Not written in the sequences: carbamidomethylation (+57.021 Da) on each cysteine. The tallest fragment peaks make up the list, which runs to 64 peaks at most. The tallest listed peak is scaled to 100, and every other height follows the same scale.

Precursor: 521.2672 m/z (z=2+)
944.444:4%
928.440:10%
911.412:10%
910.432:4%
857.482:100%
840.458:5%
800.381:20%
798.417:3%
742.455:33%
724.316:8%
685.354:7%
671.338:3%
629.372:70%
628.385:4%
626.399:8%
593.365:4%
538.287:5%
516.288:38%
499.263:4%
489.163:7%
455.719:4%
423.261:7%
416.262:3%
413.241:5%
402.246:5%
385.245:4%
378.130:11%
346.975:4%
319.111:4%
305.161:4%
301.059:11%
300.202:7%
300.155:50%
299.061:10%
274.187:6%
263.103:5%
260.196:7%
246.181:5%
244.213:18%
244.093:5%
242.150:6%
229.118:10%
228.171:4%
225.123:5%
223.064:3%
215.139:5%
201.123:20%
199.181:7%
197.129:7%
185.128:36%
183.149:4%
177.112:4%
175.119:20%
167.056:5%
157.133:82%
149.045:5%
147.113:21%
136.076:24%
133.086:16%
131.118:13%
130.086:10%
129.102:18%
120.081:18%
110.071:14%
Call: IQDFDYLK (firm)
Modified residues: none; Formula: C49H72N10O15; Matched intensity: 20%; Protein match: Guanine nucleotide exchange factor (EHI_072110, C4M614); Position in protein: 776-783; Species: Entamoeba histolytica
Marked peaks:
ion	m/z
y1	147.113
y2	260.196
y3	423.261
y4	538.287
y5	685.354
y6	800.381
y7	928.440
b2	242.150
y1-18	129.102
y1-17	130.086
y7-18	910.432
y7-17	911.412
y7-18^2	455.719
b2-17	225.123
imm(F)	120.081
imm(Y)	136.076
Another precursor seems to contribute: ALDIINQVR (2+), giving y1 175.119, b2 185.128, y2 274.187, b3 300.155, y3 402.246, b4 413.241, y4 516.288, y5 629.372, y6 742.455, y7 857.482

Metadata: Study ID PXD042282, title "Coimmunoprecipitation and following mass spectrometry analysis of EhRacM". Source organism: Entamoeba histolytica HM-1:IMSS. The sample: strain: HM-1:IMSS; material: trophozoites; genotype: empty vector (pEhEx-HA mock); treatment: DSP crosslinking; medium: BIS medium; extract: anti-HA co-immunoprecipitation eluate. Protein cleavage by trypsin. Mass spectrometer: Orbitrap Fusion Lumos.